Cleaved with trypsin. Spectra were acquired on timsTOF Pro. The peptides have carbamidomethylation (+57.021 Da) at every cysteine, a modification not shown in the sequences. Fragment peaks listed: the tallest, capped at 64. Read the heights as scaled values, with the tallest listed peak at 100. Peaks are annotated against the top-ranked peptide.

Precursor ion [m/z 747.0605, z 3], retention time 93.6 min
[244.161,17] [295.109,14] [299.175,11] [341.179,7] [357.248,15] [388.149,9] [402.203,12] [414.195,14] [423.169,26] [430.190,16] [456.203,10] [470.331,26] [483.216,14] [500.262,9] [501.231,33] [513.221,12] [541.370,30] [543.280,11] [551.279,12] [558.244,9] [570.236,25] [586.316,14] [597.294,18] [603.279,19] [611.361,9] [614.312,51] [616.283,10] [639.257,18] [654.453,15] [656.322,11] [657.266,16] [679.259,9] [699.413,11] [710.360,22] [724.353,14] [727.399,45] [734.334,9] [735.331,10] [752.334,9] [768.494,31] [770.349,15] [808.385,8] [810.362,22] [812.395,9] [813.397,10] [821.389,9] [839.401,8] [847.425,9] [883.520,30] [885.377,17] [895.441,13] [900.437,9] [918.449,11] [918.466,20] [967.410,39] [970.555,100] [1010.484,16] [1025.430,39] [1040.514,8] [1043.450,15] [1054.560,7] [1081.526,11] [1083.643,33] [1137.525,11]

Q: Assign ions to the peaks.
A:
- y(2) +PK, 244.161
- y(3) +L, 357.248
- y(4) +I, 470.331
- y(5) +A, 541.370
- y(6) +I, 654.453
- y(7) +N, 768.494
- y(8) +D, 883.520
- y(9) +S, 970.555
- y(10) +I, 1083.643
- b(2) +FM(ox), 295.109
- b(3) +Q, 423.169
- b(4) +F, 570.236
- b(5) +S, 657.266
- b(6) +L, 770.349
- b(7) +D, 885.377
- b(9) +TG, 1043.450
- b(5)-H2O, 639.257
- b(6)-H2O, 752.334
- b(9)-H2O, 1025.430
- internal DNIA, 414.195
- internal ISDN, 430.190

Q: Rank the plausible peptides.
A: FM(ox)QFSLDTGIISDNIAILPK
Confidence: 99%
Runners-up: -

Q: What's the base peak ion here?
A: m/z 970.555 corresponds to y(9), i.e. the last 9 residues (SDNIAILPK), charge 1+.

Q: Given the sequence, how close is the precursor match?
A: Expected m/z 747.0608; deviation -0.4 ppm.

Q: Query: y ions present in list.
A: y2, y3, y4, y5, y6, y7, y8, y9 and y10.